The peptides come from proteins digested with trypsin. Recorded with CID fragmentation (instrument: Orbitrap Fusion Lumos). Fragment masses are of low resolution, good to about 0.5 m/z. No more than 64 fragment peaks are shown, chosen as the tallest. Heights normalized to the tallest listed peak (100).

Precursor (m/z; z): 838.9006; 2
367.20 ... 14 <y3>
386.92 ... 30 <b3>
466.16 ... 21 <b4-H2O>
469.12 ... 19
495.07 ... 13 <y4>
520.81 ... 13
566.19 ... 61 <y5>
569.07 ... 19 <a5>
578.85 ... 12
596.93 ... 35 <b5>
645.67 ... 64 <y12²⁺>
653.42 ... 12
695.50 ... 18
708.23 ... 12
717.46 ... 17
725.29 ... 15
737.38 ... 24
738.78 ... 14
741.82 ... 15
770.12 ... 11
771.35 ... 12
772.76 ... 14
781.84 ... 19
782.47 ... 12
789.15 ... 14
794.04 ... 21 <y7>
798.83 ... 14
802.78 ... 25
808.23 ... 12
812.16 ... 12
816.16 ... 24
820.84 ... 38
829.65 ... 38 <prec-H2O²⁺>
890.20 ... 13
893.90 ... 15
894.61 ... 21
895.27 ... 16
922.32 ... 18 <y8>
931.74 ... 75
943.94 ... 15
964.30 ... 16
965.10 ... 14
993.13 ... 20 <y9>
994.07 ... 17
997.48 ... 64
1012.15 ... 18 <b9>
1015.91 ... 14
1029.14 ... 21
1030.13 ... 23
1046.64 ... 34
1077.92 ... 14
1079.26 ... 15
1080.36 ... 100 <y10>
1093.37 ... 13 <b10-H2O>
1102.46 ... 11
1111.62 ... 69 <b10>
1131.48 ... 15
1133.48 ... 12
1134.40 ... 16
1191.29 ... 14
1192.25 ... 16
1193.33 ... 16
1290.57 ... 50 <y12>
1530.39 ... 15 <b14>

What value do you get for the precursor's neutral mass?
Multiplying (m/z − 1.00728) by 2 gives a neutral mass of 1675.787 Da.

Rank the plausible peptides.
C[Nethylmaleimide]GTPLSAQEVAQGYK
ID confidence: confident, 99%

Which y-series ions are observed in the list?
y3, y4, y5, y7, y8, y9, y10 and y12.

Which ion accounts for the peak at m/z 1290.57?
The ion at m/z 1290.57 is y12, corresponding to the last 12 residues (PLSAQEVAQGYK), charge 1+.